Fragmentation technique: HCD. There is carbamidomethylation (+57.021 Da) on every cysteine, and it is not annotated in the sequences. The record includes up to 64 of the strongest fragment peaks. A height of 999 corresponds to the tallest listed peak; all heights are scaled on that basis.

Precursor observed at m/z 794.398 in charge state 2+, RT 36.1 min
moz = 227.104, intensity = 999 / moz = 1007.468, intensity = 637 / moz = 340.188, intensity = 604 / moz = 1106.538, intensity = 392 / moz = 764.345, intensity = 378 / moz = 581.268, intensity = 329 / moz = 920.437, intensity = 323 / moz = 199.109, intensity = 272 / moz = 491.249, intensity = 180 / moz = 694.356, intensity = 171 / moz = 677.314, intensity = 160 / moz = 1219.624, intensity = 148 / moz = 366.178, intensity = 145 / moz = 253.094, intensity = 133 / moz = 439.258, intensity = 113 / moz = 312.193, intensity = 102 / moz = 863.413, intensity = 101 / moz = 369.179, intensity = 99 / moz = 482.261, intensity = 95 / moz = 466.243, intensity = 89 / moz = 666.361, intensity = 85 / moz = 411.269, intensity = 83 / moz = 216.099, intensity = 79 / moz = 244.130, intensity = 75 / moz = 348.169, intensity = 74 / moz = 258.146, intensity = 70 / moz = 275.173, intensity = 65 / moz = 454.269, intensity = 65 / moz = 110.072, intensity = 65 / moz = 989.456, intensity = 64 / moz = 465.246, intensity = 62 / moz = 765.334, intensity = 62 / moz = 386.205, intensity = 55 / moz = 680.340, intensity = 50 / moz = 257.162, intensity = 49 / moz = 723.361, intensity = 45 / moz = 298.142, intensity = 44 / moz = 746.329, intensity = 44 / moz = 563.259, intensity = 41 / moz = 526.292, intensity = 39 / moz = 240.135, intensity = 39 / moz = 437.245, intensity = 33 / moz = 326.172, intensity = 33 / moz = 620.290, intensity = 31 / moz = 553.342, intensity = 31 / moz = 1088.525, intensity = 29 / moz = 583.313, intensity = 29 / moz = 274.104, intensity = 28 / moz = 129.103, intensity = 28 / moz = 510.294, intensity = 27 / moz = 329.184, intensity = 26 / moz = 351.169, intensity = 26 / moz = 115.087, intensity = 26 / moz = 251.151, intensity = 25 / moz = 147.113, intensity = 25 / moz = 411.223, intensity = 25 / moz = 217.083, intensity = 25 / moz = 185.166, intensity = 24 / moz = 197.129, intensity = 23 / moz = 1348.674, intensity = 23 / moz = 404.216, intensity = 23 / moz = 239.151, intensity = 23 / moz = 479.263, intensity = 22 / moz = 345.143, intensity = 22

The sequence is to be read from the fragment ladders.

Taking the precursor at m/z 794.398 with its charge of 2+, we get a neutral mass of 1586.781 Da.

y series, read from the C-terminus, starting from water plus a proton (19.018):
y1 147.113: +128.095 = K
y2 275.173: +128.060 = Q
y3 404.216: +129.043 = E
y4 491.249: +87.033 = S
y5 620.290: +129.041 = E
y6 677.314: +57.024 = G
y7 764.345: +87.031 = S
y8 863.413: +99.068 = V
y9 920.437: +57.024 = G
y10 1007.468: +87.031 = S
y11 1106.538: +99.070 = V
y12 1219.624: +113.086 = L/I
y13 1348.674: +129.050 = E
Whole peptide (MH+) minus the last y ion: 239.11 = a gap, left open

With a proton (1.007) as the starting point, the b ladder from the N-terminus reads:
b(n) 240.135: +239.128 = a gap, left open
b(n) 369.179: +129.044 = E
b(n) 482.261: +113.082 = L/I

Partial sequence: [239.128 Da]ELVSGVSGESEQK. L stands for leucine or isoleucine, which have the same mass.

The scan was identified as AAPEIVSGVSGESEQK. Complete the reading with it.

239.128: AAP, 239.127 by calculation
Its calculated mass is 1586.779 Da, and the precursor gives 1586.781.

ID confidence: 99%
Fragment ions: 227.104 int. PE; 1007.468 y10+; 340.188 int. PEI; 1106.538 y11+; 764.345 y7+; 920.437 y9+; 199.109 int. PE-CO; 491.249 y4+; 677.314 y6+; 1219.624 y12+; 439.258 int. PEIV; 863.413 y8+; 369.179 b4+; 482.261 b5+; 244.130 int. VSG; 258.146 y2-NH3+; 275.173 y2+; 454.269 a5+; 989.456 y10-H2O+; 386.205 y3-H2O+; 257.162 y2-H2O+; 723.361 y14++; 298.142 int. APE; 746.329 y7-H2O+; 526.292 int. PEIVS; 240.135 b3+; 620.290 y5+; 1088.525 y11-H2O+; 583.313 int. PEIVSG; 274.104 int. SGE; 129.103 y1-H2O+; 351.169 b4-H2O+; 115.087 a2+; 147.113 y1+; 411.223 int. APEI; 217.083 int. ES; 1348.674 y13+; 404.216 y3+; 345.143 int. SEQ